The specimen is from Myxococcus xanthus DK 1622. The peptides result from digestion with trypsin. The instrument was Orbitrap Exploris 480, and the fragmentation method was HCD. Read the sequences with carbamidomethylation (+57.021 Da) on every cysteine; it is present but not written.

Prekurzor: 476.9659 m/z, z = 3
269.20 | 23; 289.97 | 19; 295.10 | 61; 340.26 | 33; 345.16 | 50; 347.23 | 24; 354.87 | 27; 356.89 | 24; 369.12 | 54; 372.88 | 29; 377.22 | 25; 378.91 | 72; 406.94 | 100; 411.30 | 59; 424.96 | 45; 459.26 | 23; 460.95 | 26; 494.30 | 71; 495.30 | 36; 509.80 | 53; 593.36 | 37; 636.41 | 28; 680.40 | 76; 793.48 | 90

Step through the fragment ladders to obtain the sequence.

From precursor m/z 476.9659 and charge 3+, the neutral mass comes to 1427.876 Da.

y series (read from the C-terminus; start 19.018, water plus a proton):
y(n) 347.23: +328.21 = residues left unassigned
y(n) 494.30: +147.07 = F
y(n) 593.36: +99.06 = V
y(n) 680.40: +87.04 = S
y(n) 793.48: +113.08 = L/I
From: last y ion; to: whole peptide (MH+); difference: 635.40 = residues left unassigned

b series, N-terminal end first, starting from the mass of a proton (1.007):
b(n) 340.26: +339.25 = residues left unassigned
b(n) 411.30: +71.04 = A
b(n) 636.41: +225.11 = a gap (could be P + Q, in either order)

Together the steps give [339.25 Da]A[225.11 Da]LSVF[328.21 Da], with each open stretch written as its mass. Mass does not tell L from I, so L stands for either.

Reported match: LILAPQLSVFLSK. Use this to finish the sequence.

The gap of 339.25 is LIL, calculated 339.252.
The gap of 225.11 is PQ, calculated 225.111.
The gap of 328.21 is LSK, calculated 328.211.
The peptide's calculated mass is 1427.875 Da.

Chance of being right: 0.99
Peak labels: 347.23 = y3 | 494.30 = y4 | 593.36 = y5 | 680.40 = y6 | 793.48 = y7 | 509.80 = y9++ | 340.26 = b3 | 411.30 = b4 | 636.41 = b6